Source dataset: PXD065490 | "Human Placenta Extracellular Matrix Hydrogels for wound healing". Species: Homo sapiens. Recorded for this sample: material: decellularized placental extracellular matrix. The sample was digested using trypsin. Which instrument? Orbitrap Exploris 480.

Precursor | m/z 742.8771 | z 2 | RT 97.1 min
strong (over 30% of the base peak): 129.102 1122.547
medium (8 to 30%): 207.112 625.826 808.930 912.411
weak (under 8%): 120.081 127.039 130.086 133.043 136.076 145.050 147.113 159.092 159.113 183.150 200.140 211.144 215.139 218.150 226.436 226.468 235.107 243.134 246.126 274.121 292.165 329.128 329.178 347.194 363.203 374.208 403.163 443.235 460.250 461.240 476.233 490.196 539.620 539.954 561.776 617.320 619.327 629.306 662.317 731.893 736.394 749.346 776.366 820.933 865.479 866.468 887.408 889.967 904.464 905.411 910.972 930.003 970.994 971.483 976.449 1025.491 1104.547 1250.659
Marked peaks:
147.113 → y1 +K
218.150 → y2 +A
347.194 → y3 +E
476.233 → y4 +E
662.317 → y5 +W
749.346 → y6 +S
912.411 → y7 +Y
1025.491 → y8 +L
1122.547 → y9 +P
561.776 → y9²⁺
1250.659 → y10 +K
625.826 → y10²⁺
235.107 → b2 +AY
363.203 → b3 +K
460.250 → b4 +P
736.394 → b6 +LY
129.102 → y1-H2O
130.086 → y1-NH3
200.140 → y2-H2O
329.178 → y3-H2O
1104.547 → y9-H2O
617.320 → y10-NH3²⁺
443.235 → b4-NH3
207.112 → a2
183.150 → int PL-CO
211.144 → int PL
274.121 → int SW
292.165 → int YK
374.208 → int PLY
403.163 → int SWE
461.240 → int PLYS
776.366 → int PLYSWE
136.076 → immonium Y
159.092 → immonium W
Matches:
1) AYKPLYSWEEAK	99%
Modifications: none | Chemical formula: C71H101N15O20 | Share of listed intensity explained: 81% | Termini: one end was not made by the enzyme | Stretches of unproven order: A1-Y2